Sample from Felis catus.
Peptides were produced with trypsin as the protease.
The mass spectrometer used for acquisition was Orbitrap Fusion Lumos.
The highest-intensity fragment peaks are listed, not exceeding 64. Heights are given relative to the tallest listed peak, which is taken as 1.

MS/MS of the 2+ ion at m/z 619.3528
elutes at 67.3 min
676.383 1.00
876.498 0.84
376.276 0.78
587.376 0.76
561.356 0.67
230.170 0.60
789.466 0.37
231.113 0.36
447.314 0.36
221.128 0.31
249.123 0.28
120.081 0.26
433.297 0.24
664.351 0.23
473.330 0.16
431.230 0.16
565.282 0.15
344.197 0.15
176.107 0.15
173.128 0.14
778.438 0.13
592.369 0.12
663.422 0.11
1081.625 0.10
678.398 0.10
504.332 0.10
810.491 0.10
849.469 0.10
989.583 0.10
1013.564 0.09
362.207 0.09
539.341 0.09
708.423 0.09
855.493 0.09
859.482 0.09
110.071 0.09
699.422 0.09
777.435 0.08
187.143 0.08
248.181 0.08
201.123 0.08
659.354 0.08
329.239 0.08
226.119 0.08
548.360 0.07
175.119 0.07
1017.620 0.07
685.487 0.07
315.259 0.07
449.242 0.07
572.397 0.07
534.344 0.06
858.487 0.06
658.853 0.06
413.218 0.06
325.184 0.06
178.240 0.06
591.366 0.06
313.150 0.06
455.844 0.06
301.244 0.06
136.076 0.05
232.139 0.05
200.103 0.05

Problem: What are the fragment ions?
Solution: y1 (376.276) | y2 (447.314) | y3 (561.356) | y4 (676.383) | y5 (789.466) | y6 (876.498) | y7 (989.583) | b2 (249.123) | b3 (362.207) | b4 (449.242) | y4-17 (659.354) | y6-18 (858.487) | b2-18 (231.113) | b3-18 (344.197) | b4-18 (431.230) | a2 (221.128) | int IS-28 (173.128) | int IS (201.123) | F immonium (120.081) | intact tag (230.170)

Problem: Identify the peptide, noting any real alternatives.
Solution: FTISIDNAK[TMT6plex] - 99%

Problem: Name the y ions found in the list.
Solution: y1, y2, y3, y4, y5, y6 and y7.